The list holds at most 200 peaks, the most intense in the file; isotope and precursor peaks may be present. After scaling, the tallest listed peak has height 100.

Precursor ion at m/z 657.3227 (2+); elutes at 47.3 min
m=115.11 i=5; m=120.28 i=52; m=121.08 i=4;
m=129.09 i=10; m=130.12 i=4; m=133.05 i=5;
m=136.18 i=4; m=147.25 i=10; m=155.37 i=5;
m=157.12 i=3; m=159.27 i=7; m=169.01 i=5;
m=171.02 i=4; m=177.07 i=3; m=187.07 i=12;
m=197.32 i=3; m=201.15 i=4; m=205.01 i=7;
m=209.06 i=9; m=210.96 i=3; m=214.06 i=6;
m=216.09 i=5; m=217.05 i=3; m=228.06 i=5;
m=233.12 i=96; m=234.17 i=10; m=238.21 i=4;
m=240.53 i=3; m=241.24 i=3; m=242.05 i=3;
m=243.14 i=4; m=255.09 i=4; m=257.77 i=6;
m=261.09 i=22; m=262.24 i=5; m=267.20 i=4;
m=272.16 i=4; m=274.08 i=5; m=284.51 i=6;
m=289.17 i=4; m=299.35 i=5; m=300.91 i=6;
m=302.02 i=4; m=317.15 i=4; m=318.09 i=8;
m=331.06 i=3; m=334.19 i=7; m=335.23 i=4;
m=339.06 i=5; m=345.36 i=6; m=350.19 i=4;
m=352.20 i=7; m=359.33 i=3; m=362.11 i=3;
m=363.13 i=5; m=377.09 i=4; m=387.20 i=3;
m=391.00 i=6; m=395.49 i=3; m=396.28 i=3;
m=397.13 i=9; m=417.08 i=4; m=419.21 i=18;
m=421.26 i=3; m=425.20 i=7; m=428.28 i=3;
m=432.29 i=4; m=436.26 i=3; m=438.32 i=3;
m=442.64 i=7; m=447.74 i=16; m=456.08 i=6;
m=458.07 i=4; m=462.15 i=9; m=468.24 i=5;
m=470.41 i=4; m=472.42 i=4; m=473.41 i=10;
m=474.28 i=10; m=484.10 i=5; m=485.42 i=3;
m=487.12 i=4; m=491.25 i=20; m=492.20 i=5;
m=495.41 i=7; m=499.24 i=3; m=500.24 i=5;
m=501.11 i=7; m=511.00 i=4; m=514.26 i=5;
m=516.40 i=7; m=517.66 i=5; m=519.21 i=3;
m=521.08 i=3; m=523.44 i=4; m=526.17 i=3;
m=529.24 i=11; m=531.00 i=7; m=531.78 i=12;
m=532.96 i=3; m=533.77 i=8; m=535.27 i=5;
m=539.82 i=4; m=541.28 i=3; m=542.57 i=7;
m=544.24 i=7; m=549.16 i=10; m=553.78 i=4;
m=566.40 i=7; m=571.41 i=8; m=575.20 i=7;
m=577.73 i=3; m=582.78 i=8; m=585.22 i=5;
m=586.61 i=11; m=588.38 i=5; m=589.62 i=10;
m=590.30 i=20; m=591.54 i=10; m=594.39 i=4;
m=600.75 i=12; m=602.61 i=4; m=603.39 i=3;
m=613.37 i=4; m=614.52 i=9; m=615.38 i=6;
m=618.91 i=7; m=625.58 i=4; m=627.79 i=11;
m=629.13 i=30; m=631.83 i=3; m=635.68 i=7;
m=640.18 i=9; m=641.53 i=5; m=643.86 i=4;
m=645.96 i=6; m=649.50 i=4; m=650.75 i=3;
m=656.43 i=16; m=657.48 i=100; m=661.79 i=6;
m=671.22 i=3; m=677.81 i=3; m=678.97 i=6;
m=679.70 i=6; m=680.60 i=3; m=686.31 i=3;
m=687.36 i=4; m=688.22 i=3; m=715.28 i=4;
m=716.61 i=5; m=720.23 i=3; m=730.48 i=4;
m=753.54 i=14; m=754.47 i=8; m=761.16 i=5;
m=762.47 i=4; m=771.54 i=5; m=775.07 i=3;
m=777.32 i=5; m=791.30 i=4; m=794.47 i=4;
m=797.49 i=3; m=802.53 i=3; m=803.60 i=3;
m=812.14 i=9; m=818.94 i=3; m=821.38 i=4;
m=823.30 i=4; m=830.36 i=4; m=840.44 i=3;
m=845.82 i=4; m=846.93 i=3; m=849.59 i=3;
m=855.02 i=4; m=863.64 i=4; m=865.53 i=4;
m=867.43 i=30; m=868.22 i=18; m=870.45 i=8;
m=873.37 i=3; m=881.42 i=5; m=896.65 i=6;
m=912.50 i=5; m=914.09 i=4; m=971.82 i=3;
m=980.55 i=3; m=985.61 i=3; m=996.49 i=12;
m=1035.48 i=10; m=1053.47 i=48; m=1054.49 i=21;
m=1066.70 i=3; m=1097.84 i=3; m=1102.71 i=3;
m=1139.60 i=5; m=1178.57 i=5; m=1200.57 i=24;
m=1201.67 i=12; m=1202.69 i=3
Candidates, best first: {"IFGENYVQESK": "50%", "LFGENYVQESK": "50%"}
Leucine and isoleucine cannot be told apart here.
Peak annotations (first sequence): 120.28 [F immonium] | 129.09 [y1-H2O] | 136.18 [Y immonium] | 147.25 [y1] | 233.12 [a2] | 234.17 [y2] | 243.14 [b2-H2O] | 261.09 [b2] | 318.09 [b3] | 363.13 [y3] | 419.21 [a4] | 491.25 [y4] | 492.20 [y4 iso1] | 544.24 [b5-NH3] | 590.30 [y5] | 600.75 [y10 2+] | 867.43 [y7] | 996.49 [y8] | 1035.48 [y9-H2O] | 1053.47 [y9] | 1054.49 [y9 iso1] | 1200.57 [y10] | 1201.67 [y10 iso1]

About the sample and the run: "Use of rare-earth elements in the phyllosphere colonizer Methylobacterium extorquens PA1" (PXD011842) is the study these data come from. Sample from Methylorubrum extorquens PA1. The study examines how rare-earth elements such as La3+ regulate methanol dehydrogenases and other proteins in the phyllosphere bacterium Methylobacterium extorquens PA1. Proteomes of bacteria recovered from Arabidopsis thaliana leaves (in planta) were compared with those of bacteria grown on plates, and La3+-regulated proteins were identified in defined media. Proteolysis was carried out with trypsin. Spectra were acquired by HCD fragmentation; the instrument was Orbitrap Fusion. Fragments were measured at unit resolution, so match them within 0.5 m/z.